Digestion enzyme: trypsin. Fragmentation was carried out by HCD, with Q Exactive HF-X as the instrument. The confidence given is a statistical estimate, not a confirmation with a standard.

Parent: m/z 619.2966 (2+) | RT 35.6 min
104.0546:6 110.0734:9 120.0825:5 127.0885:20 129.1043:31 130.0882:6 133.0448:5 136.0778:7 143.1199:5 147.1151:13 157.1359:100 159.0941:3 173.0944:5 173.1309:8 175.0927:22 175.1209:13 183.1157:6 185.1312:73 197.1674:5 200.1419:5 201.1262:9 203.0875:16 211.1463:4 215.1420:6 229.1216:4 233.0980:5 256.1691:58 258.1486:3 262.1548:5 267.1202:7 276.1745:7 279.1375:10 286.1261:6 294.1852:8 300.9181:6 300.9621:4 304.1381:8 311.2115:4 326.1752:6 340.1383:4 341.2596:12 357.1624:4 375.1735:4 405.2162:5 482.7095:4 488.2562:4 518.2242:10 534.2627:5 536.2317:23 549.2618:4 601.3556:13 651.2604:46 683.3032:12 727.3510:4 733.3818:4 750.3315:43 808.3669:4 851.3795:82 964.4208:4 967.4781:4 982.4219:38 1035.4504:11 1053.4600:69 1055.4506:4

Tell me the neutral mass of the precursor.
That works out to 1236.579 Da: (m/z − 1.00728) × 2.

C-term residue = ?
Arginine, written R.

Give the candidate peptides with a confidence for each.
AIAMTVDC(+57.02)NSR
Estimated confidence: 99%

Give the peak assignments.
a2 157.1359 | y7 851.3795 | b2 185.1312 | y9 1053.4600 | b3 256.1691 | y5 651.2604 | y6 750.3315 | y8 982.4219 | y4 536.2317 | internal-AM-CO 175.0927 | internal-AM 203.0875 | y1 175.1209 | y9-H2O 1035.4504 | y4-H2O 518.2242 | internal-TV 201.1262 | internal-AMT 304.1381 | internal-TV-CO 173.1309 | imm M 104.0546 | internal-AMT-H2O 286.1261 | internal-TV-H2O 183.1157 | imm C(cam) 133.0448 | internal-MT 233.0980 | y2 262.1548 | b5 488.2562 | y8-H2O^2 482.7095